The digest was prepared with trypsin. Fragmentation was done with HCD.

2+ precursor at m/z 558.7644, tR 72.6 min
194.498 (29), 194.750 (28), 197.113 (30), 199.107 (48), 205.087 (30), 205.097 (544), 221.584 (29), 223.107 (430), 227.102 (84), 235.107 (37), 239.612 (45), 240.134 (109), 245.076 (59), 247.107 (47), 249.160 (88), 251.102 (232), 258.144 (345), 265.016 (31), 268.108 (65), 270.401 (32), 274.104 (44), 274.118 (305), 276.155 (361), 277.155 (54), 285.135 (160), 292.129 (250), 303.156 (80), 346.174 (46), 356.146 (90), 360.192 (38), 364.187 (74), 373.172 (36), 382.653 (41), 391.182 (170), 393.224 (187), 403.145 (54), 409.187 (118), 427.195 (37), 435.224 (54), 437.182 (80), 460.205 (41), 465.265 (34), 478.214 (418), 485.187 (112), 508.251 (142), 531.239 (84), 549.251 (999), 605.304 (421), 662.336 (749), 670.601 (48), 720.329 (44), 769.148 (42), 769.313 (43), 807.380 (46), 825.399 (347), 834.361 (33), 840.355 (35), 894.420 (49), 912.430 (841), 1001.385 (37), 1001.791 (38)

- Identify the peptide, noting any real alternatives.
  GFSYIASDEK 0.99

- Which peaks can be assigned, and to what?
  b2 205.097
internal SY-CO 223.107
internal FS 235.107
internal DE 245.076
internal YI-CO 249.160
internal SY 251.102
y2-H2O 258.144
internal ASD 274.104
b3-H2O 274.118
y2 276.155
internal YI 277.155
b3 292.129
internal SYI-H2O 346.174
internal SYI 364.187
y3-H2O 373.172
y3 391.182
internal ASDE 403.145
internal SYIA 435.224
b4-H2O 437.182
y4-H2O 460.205
y4 478.214
y5-H2O 531.239
y5 549.251
y6 662.336
y7-H2O 807.380
y7 825.399
y8-H2O 894.420
y8 912.430
Likely interfering peptide: FHPEEEANDPDFAR (3+), giving b2 285.135, y3 393.224, y4 508.251, y5 605.304, y6 720.329, b6 769.313, b7 840.355